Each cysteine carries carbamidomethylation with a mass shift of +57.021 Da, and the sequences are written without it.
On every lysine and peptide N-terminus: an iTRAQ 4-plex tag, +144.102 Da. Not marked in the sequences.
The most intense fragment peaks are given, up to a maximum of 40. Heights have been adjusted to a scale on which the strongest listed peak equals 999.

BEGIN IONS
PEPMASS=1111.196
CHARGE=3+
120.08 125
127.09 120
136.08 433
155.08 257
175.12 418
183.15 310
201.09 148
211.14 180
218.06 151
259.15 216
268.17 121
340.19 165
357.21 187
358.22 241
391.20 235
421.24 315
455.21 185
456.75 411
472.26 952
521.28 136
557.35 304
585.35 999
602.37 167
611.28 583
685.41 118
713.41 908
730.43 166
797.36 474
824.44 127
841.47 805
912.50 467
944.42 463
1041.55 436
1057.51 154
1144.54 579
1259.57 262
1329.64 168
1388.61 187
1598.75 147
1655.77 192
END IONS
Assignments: y1 at 175.12, y3 at 391.20, y5 at 611.28, y6 at 797.36, y7 at 944.42, y8 at 1057.51, y9 at 1144.54, y10 at 1259.57, y11 at 1388.61, y13 at 1598.75, y14 at 1655.77, b1 at 259.15, b2 at 358.22, b3 at 472.26, b4 at 585.35, b5 at 713.41, b6 at 841.47, b7 at 912.50, b8 at 1041.55, b11 at 1329.64, b6-NH3 at 824.44, a4 at 557.35, a5 at 685.41, internal GP-CO at 127.09, internal GP at 155.08, internal PL-CO at 183.15, internal AE at 201.09, internal PL at 211.14, internal CG at 218.06, internal GPL at 268.17, internal PLE at 340.19, internal PLED at 455.21, Imm-F at 120.08, Imm-Y at 136.08
Sequence: NVNLQQAEACGIYAGPLEDSLFWGYSER - very strong
Modifications: only the fixed ones
Molecular formula: C145[13C]3H219N38[15N]O47S
Calculated monoisotopic mass: 3330.5737 Da
Explained intensity: 89%
Bond coverage: 20 of 27
Protein's organism: Mus musculus
Precursor neutral mass: 3330.566 Da

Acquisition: Derived from Mus musculus. Recorded for this sample: material: sperm; itraq mix: Cmtm4 knockout and wild type. Enzyme: trypsin. Instrument of acquisition: Q Exactive.